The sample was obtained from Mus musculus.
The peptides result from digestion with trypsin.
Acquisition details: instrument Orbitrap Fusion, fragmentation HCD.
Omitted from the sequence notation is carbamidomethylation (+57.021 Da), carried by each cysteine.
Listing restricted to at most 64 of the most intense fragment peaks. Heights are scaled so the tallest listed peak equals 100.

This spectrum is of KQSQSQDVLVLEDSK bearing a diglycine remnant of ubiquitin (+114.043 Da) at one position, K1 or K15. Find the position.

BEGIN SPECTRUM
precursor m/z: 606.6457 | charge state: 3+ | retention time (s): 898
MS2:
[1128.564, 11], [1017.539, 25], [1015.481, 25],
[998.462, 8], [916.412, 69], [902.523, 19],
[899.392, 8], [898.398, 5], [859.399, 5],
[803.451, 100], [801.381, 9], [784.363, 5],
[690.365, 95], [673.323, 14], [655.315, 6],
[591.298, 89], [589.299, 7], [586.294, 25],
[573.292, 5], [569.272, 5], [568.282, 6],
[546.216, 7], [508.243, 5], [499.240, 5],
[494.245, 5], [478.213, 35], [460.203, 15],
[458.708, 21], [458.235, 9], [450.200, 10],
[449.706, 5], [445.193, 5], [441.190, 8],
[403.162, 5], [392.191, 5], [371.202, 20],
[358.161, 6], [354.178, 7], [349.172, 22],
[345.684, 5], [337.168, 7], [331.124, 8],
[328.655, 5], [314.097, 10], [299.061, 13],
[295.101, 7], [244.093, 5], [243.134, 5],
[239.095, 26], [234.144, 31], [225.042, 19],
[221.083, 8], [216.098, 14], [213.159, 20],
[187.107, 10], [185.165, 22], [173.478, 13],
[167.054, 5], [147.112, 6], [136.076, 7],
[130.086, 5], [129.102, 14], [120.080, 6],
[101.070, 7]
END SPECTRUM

K1, not K15, is consistent with y5 at 591.298, y6 at 690.365 and y7 at 803.451. Result: site K1, K(gg)QSQSQDVLVLEDSK.

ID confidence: 0.99
Peak labels:
147.112: y1
234.144: y2
349.172: y3
478.213: y4
591.298: y5
690.365: y6
345.684: y6++
803.451: y7
902.523: y8
1017.539: y9
371.202: b2
458.235: b3
586.294: b4
673.323: b5
337.168: b5++
801.381: b6
916.412: b7
458.708: b7++
1015.481: b8
508.243: b8++
1128.564: b9
129.102: y1-H2O
130.086: y1-NH3
460.203: y4-H2O
573.292: y5-H2O
354.178: b2-NH3
568.282: b4-H2O
569.272: b4-NH3
655.315: b5-H2O
328.655: b5-NH3++
784.363: b6-NH3
392.191: b6-H2O++
898.398: b7-H2O
899.392: b7-NH3
449.706: b7-H2O++
450.200: b7-NH3++
998.462: b8-NH3
499.240: b8-H2O++
185.165: internal VL-CO
213.159: internal VL
216.098: internal QS
243.134: internal LE
244.093: internal QD
331.124: internal SQD
358.161: internal LED
445.193: internal LEDS
101.070: Q immonium